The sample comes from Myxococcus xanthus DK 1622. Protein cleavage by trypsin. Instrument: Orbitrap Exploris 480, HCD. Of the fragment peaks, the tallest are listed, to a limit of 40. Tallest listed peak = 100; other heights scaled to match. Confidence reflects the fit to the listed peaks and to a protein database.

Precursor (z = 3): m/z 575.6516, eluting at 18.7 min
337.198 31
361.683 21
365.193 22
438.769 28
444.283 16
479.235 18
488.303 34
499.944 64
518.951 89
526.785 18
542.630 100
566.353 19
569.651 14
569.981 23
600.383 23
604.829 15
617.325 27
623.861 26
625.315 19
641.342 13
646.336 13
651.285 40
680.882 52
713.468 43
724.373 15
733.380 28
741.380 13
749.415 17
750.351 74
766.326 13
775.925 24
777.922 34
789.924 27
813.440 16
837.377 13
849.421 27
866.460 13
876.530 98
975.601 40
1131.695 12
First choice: VAGHNDGVVYIRPSIK - 0.99
Mods: none
Elemental formula: C77H125N23O22
Explained intensity: 85%
Bonds covered: 14 of 15
Source protein: Large ribosomal subunit protein uL3 (rplC, A0AAE6KSM6)
Precursor neutral mass: 1723.933 Da
Cleavage: one end was not made by the enzyme
Order not fixed by the main ion series: P13-S14
Explained peaks:
ion	m/z
y15^3	542.630
y7	876.530
y14^3	518.951
b8	750.351
y13^3	499.944
y12^2	680.882
y6	713.468
b7	651.285
y8	975.601
y8^2	488.303
y14^2	777.922
a4	337.198
y7^2	438.769
b14^2	733.380
b15^2	789.924
b9	849.421
y11^2	623.861
p-17^3	569.981
y5	600.383
b4	365.193
y10^2	566.353
b5	479.235
y13^2	749.415
y15^2	813.440
y4	444.283
b14-18^2	724.373
p-18^3	569.651
b12^2	641.342
y10	1131.695